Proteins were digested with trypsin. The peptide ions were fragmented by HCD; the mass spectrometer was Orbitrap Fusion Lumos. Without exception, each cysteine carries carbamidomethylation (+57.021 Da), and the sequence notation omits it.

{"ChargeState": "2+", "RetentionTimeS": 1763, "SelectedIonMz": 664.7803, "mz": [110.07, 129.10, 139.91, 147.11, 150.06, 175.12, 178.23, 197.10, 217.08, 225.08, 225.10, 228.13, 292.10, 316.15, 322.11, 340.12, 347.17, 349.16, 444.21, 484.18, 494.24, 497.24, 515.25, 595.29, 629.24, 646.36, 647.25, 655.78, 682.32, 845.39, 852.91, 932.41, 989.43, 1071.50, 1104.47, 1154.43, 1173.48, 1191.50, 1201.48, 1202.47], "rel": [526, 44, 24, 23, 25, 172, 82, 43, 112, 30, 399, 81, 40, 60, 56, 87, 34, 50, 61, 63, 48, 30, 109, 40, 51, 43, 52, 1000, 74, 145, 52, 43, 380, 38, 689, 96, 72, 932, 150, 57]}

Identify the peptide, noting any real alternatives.
HSDGSYSTFGDR (confidence 99%)

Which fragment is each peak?
110.07 is Imm-H, 175.12 is y1, 197.10 is a2, 225.10 is b2, 322.11 is b3-H2O, 340.12 is b3, 347.17 is y3, 484.18 is b5, 494.24 is y4, 595.29 is y5, 629.24 is b6-H2O, 647.25 is b6, 655.78 is precursor-H2O^2, 682.32 is y6, 845.39 is y7, 932.41 is y8, 989.43 is y9, 1104.47 is y10, 1154.43 is b11, 1173.48 is y11-H2O, 1191.50 is y11